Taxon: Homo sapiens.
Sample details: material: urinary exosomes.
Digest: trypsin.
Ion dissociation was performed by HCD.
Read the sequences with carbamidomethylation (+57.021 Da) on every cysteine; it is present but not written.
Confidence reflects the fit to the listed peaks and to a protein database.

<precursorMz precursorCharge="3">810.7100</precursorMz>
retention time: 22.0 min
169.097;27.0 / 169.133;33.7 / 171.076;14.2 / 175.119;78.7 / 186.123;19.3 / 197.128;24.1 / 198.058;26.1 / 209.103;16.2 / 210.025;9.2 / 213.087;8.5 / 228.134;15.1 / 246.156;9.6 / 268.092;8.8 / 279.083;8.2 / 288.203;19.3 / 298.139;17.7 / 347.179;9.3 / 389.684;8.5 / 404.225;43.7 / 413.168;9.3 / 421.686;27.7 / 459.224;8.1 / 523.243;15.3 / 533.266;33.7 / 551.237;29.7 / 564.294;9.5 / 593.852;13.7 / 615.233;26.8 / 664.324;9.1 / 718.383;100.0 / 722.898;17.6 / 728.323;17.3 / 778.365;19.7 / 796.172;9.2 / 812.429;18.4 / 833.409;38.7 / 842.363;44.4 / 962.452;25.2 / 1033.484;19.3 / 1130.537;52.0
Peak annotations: 169.10 [int. PA], 169.13 [int. PV-28], 175.12 [y1], 186.12 [int. GK], 197.13 [int. PV], 209.10 [int. AH], 213.09 [int. DP], 228.13 [int. IN], 246.16 [y2], 279.08 [b2], 298.14 [int. PAE], 404.23 [y4], 413.17 [b7-17^2+], 421.69 [b7^2+], 459.22 [int. PVFD], 533.27 [y5], 551.24 [b5-64], 615.23 [b5], 664.32 [b6-64], 718.38 [y7], 728.32 [b6], 778.37 [b7-64], 833.41 [y8], 842.36 [b7], 962.45 [y9], 1033.48 [y10], 1130.54 [y11]
Proposed sequence: M(ox)MQAHINPVFDPAEDGKEASAR, probability 60%; or MM(ox)QAHINPVFDPAEDGKEASAR, probability 40%
Observed mass: 2429.108 Da